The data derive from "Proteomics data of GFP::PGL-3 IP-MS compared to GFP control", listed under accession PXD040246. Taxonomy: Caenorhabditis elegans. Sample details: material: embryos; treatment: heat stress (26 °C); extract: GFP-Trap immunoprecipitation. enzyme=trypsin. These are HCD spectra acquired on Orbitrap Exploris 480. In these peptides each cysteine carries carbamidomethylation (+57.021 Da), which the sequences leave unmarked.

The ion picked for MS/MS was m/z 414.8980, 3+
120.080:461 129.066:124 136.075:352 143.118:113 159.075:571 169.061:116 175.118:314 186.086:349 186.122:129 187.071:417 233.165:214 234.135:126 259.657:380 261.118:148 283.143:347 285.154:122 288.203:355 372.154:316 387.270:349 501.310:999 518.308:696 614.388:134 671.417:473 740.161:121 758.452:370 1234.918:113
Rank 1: DAGQISGLNVLR
How sure: 99%
Could also be: n/a
Mods: none | Molecular formula: C52H91N17O18 | Calculated monoisotopic mass: 1241.6728 Da | Error: -0.5 ppm | Share of listed intensity explained: 61% | Protein: Heat shock protein hsp-6 (hsp-6, P11141) | Measured neutral mass: 1241.672 Da
Fragment ions: 501.310 -> y4, 159.075 -> a2, 671.417 -> y6, 187.071 -> b2, 758.452 -> y7, 288.203 -> y2, 186.086 -> internal GQ, 387.270 -> y3, 372.154 -> b4, 175.118 -> y1, 614.388 -> y5, 129.066 -> internal AG, 285.154 -> internal GLN, 169.061 -> b2-H2O